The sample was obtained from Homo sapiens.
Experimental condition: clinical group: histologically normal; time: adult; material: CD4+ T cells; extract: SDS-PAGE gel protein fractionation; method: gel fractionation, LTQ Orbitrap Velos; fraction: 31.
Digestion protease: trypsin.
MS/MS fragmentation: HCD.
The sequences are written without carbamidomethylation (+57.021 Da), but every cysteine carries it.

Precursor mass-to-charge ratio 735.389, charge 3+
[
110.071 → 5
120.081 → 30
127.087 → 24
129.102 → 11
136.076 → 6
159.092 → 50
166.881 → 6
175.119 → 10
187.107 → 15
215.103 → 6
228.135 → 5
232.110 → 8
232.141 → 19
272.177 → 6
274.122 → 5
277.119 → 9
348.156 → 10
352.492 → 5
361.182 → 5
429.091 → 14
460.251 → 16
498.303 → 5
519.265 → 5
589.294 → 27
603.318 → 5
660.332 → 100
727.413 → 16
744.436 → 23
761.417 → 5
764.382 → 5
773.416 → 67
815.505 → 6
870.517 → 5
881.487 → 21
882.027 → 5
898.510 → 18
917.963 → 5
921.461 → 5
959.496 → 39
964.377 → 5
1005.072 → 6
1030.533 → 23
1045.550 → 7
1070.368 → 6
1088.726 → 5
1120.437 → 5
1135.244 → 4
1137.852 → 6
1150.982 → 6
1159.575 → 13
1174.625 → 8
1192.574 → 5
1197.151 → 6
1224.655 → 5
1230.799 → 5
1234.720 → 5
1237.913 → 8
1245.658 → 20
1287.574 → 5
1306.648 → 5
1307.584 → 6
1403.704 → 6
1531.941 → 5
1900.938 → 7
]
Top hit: LRVETQK(carb)FEAWLAEVEGR
Match confidence: strong, 90%
Alternative assignments: (carb)-LRVETQKFEAWLAEVEGR, very weak, 10%
The peaks do not settle the modification site.
Molecular formula: C98H154N28O30
Matched intensity: 67%
Taxon: Homo sapiens
Neutral mass: 2203.145 Da
Stretches of unproven order: L1-E4, T5-Q6
Marked peaks for the first candidate:
m/z 120.081: imm. F
m/z 127.087: b2-NH3++
m/z 159.092: imm. W
m/z 175.119: y1
m/z 232.141: y2
m/z 277.119: internal FE
m/z 348.156: internal FEA
m/z 361.182: y3
m/z 460.251: y4
m/z 498.303: b4
m/z 589.294: y5
m/z 660.332: y6
m/z 727.413: b6
m/z 773.416: y7
m/z 870.517: a7
m/z 881.487: b7-NH3
m/z 898.510: b7
m/z 959.496: y8
m/z 1030.533: y9
m/z 1159.575: y10
m/z 1174.625: b9
m/z 1245.658: b10
m/z 1306.648: y11